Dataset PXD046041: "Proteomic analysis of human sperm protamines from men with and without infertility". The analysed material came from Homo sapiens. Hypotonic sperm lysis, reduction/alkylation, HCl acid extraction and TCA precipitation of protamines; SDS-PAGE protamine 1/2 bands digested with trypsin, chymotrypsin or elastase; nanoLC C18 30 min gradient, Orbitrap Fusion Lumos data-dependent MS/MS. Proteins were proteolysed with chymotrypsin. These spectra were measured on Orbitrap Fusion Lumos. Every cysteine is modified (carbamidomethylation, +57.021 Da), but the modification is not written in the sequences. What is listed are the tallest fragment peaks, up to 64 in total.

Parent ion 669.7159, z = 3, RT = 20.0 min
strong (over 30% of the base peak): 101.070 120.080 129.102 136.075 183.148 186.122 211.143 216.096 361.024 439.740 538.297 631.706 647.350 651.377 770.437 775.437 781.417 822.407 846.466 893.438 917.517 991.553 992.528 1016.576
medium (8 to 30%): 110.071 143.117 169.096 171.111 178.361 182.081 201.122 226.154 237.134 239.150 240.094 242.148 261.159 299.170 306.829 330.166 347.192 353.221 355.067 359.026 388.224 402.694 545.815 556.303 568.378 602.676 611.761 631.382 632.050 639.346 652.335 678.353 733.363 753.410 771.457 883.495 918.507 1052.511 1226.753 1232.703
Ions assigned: y6 647.350 | y7 +K 775.437 | y7²⁺ 388.224 | y8 +A 846.466 | y9 +A 917.517 | y10 +V 1016.576 | b7 781.417 | b8²⁺ +P 439.740 | b9 +I 991.553 | b10²⁺ +V 545.815 | b12 +AA 1232.703 | y3-H2O 299.170 | a2 201.122 | int(VAA) 242.148
Proposed sequence: DLRPDAIPIVAAKSSRNIA
ID confidence: 90%
Elemental formula: C87H151N27O27
Share of listed intensity explained: 31%
Bond coverage: 7 of 18
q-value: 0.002
Protein's organism: Homo sapiens
Residues whose order the peaks leave open: D1-I7, S14-A19